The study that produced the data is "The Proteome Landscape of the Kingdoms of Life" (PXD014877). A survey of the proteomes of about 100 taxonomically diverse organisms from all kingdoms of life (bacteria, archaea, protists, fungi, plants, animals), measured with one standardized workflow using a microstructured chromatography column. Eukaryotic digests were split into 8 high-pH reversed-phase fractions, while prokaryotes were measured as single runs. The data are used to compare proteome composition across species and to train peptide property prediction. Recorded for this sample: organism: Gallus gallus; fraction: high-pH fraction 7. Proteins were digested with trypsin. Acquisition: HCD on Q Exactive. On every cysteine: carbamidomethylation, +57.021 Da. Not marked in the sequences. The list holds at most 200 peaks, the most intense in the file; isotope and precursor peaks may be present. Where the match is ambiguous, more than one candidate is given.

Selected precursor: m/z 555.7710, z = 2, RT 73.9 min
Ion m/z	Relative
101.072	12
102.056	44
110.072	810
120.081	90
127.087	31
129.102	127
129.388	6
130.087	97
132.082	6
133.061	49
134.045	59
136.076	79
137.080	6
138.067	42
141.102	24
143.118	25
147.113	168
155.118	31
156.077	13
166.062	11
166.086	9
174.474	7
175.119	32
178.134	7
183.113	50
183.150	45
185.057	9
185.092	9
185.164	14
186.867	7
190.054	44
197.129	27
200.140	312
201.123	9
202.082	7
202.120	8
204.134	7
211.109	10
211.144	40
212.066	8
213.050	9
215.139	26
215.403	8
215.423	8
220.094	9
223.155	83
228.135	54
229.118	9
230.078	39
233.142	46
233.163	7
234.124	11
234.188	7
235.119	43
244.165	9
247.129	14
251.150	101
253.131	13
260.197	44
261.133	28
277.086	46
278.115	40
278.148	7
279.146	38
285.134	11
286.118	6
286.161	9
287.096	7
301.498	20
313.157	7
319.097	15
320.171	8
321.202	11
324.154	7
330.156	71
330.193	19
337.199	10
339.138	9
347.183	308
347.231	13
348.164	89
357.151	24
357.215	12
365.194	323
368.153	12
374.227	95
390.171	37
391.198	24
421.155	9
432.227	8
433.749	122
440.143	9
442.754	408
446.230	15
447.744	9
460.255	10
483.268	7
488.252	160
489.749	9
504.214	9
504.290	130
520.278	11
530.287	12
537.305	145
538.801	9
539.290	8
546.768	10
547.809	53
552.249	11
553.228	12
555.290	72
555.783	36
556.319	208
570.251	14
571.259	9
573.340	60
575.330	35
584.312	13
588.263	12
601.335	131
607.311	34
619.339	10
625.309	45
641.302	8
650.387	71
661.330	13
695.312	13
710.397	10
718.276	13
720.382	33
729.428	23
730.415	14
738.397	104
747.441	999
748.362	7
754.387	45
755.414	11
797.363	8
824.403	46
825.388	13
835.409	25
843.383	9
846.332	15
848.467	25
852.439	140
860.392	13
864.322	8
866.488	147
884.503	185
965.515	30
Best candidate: HLNLEFHSN
Certainty: 95%
Other possibilities: -
Modifications: none
Formula: C49H71N15O15
Monoisotopic mass: 1109.5254 Da
Precursor mass error: +1.8 ppm
Share of listed intensity explained: 26%
Cleavages seen: 6 of 8
Order not fixed by the main ion series: H1-L2, L4-E5
What each peak is: 102.056 imm. E; 110.072 imm. H; 120.081 imm. F; 133.061 y1; 202.082 y2-18; 220.094 y2; 223.155 a2; 233.142 b2-18; 251.150 b2; 337.199 a3; 339.138 y3-18; 347.183 b3-18; 348.164 b3-17; 357.151 y3; 365.194 b3; 446.230 b7^2+; 489.749 b8^2+; 504.214 y4; 546.768 parent-18^2+; 754.387 b6; 860.392 y7